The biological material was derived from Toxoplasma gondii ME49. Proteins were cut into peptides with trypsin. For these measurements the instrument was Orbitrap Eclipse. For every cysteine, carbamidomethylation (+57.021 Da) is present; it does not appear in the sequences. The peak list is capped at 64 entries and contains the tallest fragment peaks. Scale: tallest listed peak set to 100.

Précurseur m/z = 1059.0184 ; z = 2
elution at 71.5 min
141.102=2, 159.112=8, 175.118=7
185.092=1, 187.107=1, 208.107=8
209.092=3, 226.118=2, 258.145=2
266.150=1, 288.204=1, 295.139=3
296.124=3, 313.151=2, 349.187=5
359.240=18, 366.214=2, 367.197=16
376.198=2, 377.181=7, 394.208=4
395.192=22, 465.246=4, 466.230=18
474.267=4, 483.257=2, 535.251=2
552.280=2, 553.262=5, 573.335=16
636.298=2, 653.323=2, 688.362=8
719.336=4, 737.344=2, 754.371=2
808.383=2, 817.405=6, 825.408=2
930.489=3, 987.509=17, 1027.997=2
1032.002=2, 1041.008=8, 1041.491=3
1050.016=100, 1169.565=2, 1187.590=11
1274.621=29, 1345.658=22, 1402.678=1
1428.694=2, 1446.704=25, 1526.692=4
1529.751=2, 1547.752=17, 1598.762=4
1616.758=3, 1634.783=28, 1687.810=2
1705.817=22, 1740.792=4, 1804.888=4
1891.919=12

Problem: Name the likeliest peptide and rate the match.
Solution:
  QPSVASTTASEAGLEDVDAIR: 99%

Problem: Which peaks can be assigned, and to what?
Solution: y1 175.118 | y2 288.204 | y3 359.240 | y4 474.267 | y5 573.335 | y6 688.362 | y7 817.405 | y8 930.489 | y9 987.509 | y11 1187.590 | y12 1274.621 | y13 1345.658 | y14 1446.704 | y15 1547.752 | y16 1634.783 | y17 1705.817 | y18 1804.888 | y19 1891.919 | b2 226.118 | b3 313.151 | b5 483.257 | y14-H2O 1428.694 | y15-H2O 1529.751 | y17-H2O 1687.810 | b2-H2O 208.107 | b2-NH3 209.092 | b3-H2O 295.139 | b3-NH3 296.124 | b4-H2O 394.208 | b4-NH3 395.192 | b5-H2O 465.246 | b5-NH3 466.230 | b6-H2O 552.280 | b6-NH3 553.262 | b7-H2O 653.323 | b8-H2O 754.371 | b9-H2O 825.408 | b11-H2O 1041.491 | b16-H2O 1526.692 | b18-H2O 1740.792 | precursor-H2O^2 1050.016 | int SV-CO 159.112 | int PS 185.092 | int SV 187.107 | int SVA 258.145

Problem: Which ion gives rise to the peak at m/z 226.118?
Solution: The ion b2 gives the peak at m/z 226.118; it corresponds to the first 2 residues (QP), charge 1+.

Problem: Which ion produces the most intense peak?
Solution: At m/z 1050.016: precursor-H2O^2, corresponding to the whole peptide after loss of water.

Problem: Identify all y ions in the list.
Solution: y1, y2, y3, y4, y5, y6, y7, y8, y9, y11, y12, y13, y14, y15, y16, y17, y18 and y19.

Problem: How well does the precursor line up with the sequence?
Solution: The calculated m/z is 1059.0215, so the error is -2.9 ppm.